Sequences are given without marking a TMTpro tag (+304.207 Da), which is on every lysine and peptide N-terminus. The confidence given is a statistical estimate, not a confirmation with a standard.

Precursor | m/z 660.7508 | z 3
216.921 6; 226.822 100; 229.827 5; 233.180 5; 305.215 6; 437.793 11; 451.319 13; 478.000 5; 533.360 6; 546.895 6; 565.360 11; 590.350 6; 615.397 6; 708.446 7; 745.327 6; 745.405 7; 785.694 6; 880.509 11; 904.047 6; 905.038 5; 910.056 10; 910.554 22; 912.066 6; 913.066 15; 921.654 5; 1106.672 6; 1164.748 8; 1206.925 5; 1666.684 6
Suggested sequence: KHILESVNK [high, 99%]
Mods: only the fixed ones
Calculated mass: 1979.2349 Da
Intensity explained: 22%
Backbone bonds with an ion: 5 of 8
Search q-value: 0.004
Source protein: Potassium voltage-gated channel, shaker-related subfamily, beta member (Bd3502, Q6MHN8)
Residues: 103-111
Protein's organism: Bdellovibrio bacteriovorus
Marked peaks:
ion	m/z
y1	451.32
b2(2+)	437.79
y2	565.36
y5	880.51
b7(2+)	708.45
b5(2+)	615.40
tag ion	305.22
y7	1106.67

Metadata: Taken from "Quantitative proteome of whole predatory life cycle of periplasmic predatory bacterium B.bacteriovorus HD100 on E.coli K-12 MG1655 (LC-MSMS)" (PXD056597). Taxonomy: Bdellovibrio bacteriovorus HD100. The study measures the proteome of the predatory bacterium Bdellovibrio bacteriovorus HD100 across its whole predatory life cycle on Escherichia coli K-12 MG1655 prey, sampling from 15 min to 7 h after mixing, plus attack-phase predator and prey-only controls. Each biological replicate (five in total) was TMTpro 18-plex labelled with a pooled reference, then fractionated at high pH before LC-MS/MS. Cleaved with trypsin. MS/MS acquired on Orbitrap Fusion Lumos.